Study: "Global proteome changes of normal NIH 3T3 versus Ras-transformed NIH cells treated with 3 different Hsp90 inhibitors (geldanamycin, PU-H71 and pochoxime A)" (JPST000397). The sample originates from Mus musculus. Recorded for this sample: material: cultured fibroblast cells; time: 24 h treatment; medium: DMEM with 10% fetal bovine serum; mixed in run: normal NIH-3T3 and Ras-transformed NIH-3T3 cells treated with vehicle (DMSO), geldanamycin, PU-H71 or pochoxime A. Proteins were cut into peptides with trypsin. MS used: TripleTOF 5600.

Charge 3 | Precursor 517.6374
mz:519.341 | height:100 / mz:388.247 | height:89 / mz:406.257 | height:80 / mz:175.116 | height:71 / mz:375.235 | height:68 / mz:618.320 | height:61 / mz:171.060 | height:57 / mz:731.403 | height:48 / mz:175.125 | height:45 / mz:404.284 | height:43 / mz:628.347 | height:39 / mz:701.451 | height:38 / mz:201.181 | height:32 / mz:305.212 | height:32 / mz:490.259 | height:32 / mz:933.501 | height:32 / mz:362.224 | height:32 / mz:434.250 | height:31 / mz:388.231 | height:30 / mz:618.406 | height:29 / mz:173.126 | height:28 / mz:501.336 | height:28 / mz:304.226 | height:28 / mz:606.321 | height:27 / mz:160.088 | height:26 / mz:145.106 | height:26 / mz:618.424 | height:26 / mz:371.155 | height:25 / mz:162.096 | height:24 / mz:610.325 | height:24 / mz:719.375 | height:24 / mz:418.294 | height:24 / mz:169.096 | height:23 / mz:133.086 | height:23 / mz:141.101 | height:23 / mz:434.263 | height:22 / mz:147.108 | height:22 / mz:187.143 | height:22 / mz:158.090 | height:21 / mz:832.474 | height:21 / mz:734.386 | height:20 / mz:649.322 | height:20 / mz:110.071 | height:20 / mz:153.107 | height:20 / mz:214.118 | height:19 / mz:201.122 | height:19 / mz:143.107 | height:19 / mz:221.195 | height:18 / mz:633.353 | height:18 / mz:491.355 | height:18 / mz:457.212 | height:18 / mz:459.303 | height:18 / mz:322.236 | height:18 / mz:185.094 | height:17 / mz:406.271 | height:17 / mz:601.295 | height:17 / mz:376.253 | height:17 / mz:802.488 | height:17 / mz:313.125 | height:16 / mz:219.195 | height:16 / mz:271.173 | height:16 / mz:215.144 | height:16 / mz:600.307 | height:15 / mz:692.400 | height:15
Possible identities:
1. [iTRAQ8plex]-TIVTTLQDSIR 99%
Modifications: an iTRAQ 8-plex tag on the N-terminus
Elemental formula: C60[13C]7H119N18[15N]O22
Organism: Mus musculus
Assignments:
ion	m/z
y1-NH3	158.090
y1	175.116
y2-NH3	271.173
intact tag	305.212
y3	375.235
b1	406.257
y4	490.259
a2	491.355
b2-H2O	501.336
b2	519.341
y5-H2O	600.307
y5-NH3	601.295
y5	618.320
b3	618.406
b4-H2O	701.451
y6	731.403
b5-H2O	802.488
y8	933.501